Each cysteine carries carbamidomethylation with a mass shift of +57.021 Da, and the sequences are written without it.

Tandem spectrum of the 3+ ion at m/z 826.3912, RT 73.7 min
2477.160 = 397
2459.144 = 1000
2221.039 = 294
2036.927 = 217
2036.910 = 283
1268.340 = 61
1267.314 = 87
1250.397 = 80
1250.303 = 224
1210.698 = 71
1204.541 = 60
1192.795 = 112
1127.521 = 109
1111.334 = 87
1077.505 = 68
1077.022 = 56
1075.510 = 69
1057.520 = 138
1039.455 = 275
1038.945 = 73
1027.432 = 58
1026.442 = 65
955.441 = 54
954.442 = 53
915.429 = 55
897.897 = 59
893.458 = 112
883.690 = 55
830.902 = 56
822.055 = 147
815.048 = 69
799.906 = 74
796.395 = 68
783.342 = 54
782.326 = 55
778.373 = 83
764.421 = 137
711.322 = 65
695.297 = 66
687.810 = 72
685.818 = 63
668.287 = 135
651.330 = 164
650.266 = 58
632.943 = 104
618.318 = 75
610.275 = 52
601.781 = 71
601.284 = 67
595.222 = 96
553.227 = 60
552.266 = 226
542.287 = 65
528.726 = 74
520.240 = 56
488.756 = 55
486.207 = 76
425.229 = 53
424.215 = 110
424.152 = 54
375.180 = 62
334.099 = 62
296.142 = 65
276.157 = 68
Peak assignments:
m/z 2477.160: prec
m/z 2221.039: y18
m/z 2036.910: y16
m/z 1039.455: b9-NH3
m/z 552.266: y4
m/z 2036.927: b17-H2O
m/z 651.330: y5
m/z 764.421: y6
m/z 893.458: y7
m/z 424.215: b4-NH3
m/z 601.781: b10-NH3(2+)
m/z 1075.510: y17(2+)
m/z 276.157: y2
m/z 601.284: b10-H2O(2+)
m/z 711.322: b12(2+)
m/z 520.240: b9-NH3(2+)
m/z 830.902: y13-H2O(2+)
m/z 782.326: b7-NH3
m/z 954.442: y15(2+)
m/z 610.275: b10(2+)
Leading candidate: QQALENDEKYMAYEIVEFEK 0.99
Modifications: none; Molecular formula: C110H165N25O38S; Error: +2.0 ppm; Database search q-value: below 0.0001; Precursor neutral mass: 2476.152 Da

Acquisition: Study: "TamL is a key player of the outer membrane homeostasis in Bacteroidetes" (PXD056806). The biological source of the sample is Flavobacterium johnsoniae. Sample conditions: medium: CYE medium. Proteolytic enzyme: trypsin. Acquisition instrument: timsTOF Pro.